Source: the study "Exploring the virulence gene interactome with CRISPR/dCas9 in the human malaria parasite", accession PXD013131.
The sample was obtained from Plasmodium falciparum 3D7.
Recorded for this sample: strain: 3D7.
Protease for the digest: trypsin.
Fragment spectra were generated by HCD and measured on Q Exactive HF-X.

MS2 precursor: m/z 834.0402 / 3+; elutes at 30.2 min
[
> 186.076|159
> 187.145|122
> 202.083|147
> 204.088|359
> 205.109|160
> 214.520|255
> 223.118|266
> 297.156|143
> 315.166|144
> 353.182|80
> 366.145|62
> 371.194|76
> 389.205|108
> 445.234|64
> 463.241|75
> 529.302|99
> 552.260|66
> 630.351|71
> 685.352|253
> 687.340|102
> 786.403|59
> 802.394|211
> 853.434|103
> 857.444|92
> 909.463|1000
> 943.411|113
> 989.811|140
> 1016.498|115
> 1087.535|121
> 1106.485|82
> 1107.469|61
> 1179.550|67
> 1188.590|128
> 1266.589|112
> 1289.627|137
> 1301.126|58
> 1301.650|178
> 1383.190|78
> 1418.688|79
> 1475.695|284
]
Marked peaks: y7 (853.434); y8 +Y (1016.498); y9 +Y (1179.550); y10 +S (1266.589); b2 +NS (202.083); b5 +NVH (552.260); b8 +YNN (943.411); b9 +Y (1106.485)
Proposed sequence: NSNVHYNNYQSYYNNHNVQK
Estimated probability: 90%
Modified residues: none | Monoisotopic mass: 2499.0952 Da | Error: +1.4 ppm | Share of listed intensity explained: 13% | Backbone bonds with an ion: 8 of 19 | Protein: NTF2 domain-containing protein (PF3D7_1423700, Q8ILL5) | Residues: 331-350 | Precursor neutral mass: 2499.099 Da | Residues whose order the peaks leave open: N1-S2, N3-H5, Y6-N8, N14-K20